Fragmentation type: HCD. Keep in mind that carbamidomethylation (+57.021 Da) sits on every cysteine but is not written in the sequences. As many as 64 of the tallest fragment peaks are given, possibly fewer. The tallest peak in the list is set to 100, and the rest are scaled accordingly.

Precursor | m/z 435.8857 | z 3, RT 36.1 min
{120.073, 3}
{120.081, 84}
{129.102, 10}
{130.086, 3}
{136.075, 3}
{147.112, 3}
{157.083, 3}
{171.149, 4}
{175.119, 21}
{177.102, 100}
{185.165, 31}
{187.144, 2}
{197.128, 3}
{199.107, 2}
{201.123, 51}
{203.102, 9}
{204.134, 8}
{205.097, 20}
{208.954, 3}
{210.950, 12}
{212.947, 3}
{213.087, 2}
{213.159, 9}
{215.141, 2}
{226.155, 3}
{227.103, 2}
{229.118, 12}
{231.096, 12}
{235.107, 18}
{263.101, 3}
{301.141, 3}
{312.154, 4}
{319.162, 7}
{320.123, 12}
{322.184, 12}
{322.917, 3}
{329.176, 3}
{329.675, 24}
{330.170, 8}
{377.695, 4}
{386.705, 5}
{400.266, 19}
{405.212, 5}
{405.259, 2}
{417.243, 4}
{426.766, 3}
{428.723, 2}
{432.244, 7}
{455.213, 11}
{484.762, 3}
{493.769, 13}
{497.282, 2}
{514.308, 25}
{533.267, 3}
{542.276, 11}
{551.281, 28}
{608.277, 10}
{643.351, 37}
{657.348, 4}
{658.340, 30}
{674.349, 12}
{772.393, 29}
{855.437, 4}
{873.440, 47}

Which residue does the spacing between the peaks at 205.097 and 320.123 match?
A residue mass of 115.027, that of aspartate (D), matches the observed gap of 115.026.

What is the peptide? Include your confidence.
GFDLTEENPKR
Probability: 99%

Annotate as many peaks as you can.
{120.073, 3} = n/a
{120.081, 84} = F immonium
{129.102, 10} = n/a
{130.086, 3} = n/a
{136.075, 3} = n/a
{147.112, 3} = n/a
{157.083, 3} = n/a
{171.149, 4} = n/a
{175.119, 21} = y1
{177.102, 100} = a2
{185.165, 31} = n/a
{187.144, 2} = internal LT-CO
{197.128, 3} = internal LT-H2O
{199.107, 2} = n/a
{201.123, 51} = internal DL-CO
{203.102, 9} = internal TE-CO
{204.134, 8} = n/a
{205.097, 20} = b2
{208.954, 3} = n/a
{210.950, 12} = n/a
{212.947, 3} = n/a
{213.087, 2} = internal TE-H2O
{213.159, 9} = n/a
{215.141, 2} = internal LT
{226.155, 3} = internal PK
{227.103, 2} = n/a
{229.118, 12} = internal DL
{231.096, 12} = internal TE
{235.107, 18} = internal FD-CO
{263.101, 3} = internal FD
{301.141, 3} = n/a
{312.154, 4} = n/a
{319.162, 7} = n/a
{320.123, 12} = b3
{322.184, 12} = n/a
{322.917, 3} = n/a
{329.176, 3} = n/a
{329.675, 24} = n/a
{330.170, 8} = n/a
{377.695, 4} = y6-H2O^2
{386.705, 5} = y6^2
{400.266, 19} = y3
{405.212, 5} = n/a
{405.259, 2} = n/a
{417.243, 4} = n/a
{426.766, 3} = n/a
{428.723, 2} = n/a
{432.244, 7} = n/a
{455.213, 11} = n/a
{484.762, 3} = y8-H2O^2
{493.769, 13} = y8^2
{497.282, 2} = y4-NH3
{514.308, 25} = y4
{533.267, 3} = n/a
{542.276, 11} = y9-H2O^2
{551.281, 28} = y9^2
{608.277, 10} = n/a
{643.351, 37} = y5
{657.348, 4} = n/a
{658.340, 30} = n/a
{674.349, 12} = n/a
{772.393, 29} = y6
{855.437, 4} = y7-H2O
{873.440, 47} = y7